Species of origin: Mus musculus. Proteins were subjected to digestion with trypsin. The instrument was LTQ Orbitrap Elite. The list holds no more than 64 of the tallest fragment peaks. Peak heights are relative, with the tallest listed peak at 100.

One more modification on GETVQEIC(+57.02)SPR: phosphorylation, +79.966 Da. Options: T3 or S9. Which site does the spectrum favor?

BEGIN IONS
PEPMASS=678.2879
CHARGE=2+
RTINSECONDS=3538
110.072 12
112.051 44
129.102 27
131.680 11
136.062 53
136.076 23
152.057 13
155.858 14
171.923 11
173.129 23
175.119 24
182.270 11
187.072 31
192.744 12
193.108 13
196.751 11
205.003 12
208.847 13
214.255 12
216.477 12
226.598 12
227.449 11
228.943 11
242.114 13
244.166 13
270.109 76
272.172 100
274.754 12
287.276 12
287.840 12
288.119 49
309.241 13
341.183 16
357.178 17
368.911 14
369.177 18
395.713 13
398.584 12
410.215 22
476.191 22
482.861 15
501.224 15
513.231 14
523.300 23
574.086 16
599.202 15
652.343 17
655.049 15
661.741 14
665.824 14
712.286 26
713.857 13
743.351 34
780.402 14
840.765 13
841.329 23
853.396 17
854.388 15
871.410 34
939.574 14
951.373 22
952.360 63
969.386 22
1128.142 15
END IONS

The peptide is GETVQEIC(+57.02)S(+79.97)PR; the site is S9. Ion evidence (b3 at 288.119, y5 at 712.286 and y6 at 841.329) fits S9, not T3.

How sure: 0.99
Peak identities:
  175.119 y1
  187.072 b2
  270.109 b3-H2O
  272.172 y2
  288.119 b3
  357.178 int. VQE
  369.177 b4-H2O
  476.191 y7-H2O(2+)
  501.224 y4-H3PO4
  599.202 y4
  712.286 y5
  743.351 y6-H3PO4
  841.329 y6
  871.410 y7-H3PO4
  951.373 y7-H2O
  952.360 y7-NH3
  969.386 y7